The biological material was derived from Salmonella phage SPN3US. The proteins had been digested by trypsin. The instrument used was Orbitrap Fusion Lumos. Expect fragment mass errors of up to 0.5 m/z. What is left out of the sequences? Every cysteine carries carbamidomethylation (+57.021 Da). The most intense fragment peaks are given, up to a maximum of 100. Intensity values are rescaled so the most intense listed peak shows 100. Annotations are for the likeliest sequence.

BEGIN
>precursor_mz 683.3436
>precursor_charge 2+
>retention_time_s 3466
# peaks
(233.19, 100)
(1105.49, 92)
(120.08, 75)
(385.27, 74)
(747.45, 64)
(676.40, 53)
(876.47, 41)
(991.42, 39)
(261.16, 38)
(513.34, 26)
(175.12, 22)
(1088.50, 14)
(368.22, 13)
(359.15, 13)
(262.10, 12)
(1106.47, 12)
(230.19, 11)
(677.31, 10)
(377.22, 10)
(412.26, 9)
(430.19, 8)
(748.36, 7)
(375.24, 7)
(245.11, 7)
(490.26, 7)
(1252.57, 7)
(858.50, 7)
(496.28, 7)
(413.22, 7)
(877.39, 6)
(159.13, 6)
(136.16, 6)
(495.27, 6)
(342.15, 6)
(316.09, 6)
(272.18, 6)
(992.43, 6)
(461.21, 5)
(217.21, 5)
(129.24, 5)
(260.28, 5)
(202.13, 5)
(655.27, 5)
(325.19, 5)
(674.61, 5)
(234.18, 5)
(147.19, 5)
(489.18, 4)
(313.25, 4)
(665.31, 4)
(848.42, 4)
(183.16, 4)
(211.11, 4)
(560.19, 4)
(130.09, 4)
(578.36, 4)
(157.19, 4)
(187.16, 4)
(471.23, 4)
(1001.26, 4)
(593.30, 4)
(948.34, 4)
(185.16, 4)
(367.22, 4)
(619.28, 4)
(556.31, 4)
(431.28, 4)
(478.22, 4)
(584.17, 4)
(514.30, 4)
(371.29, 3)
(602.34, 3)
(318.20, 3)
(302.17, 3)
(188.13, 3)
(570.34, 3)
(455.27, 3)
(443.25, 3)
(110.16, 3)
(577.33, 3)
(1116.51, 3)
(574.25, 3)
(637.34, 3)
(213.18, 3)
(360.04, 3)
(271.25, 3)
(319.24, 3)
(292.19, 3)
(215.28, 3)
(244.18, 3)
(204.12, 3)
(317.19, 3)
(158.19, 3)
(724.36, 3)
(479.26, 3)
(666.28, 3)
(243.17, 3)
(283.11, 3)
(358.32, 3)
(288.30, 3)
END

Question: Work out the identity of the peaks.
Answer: 175.12 -> y1, 288.30 -> y2, 385.27 -> y3, 513.34 -> y4, 676.40 -> y5, 747.45 -> y6, 876.47 -> y7, 991.42 -> y8, 1105.49 -> y9, 1252.57 -> y10, 261.16 -> b2, 375.24 -> b3, 490.26 -> b4, 619.28 -> b5, 157.19 -> y1-H2O, 271.25 -> y2-NH3, 367.22 -> y3-H2O, 368.22 -> y3-NH3, 858.50 -> y7-H2O, 1088.50 -> y9-NH3, 243.17 -> b2-H2O, 602.34 -> b5-NH3, 233.19 -> a2, 120.08 -> Imm-F, 136.16 -> Imm-Y, 514.30 -> y4 M+1, 677.31 -> y5 M+1, 748.36 -> y6 M+1, 877.39 -> y7 M+1, 992.43 -> y8 M+1, 1106.47 -> y9 M+1

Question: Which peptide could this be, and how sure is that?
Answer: LFNDEAYQPLR
Confidence in the match: 99%

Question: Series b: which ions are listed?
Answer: b2, b3, b4 and b5.

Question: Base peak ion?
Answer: The ion a2 accounts for m/z 233.19: the first 2 residues (LF), charge 1+, minus CO.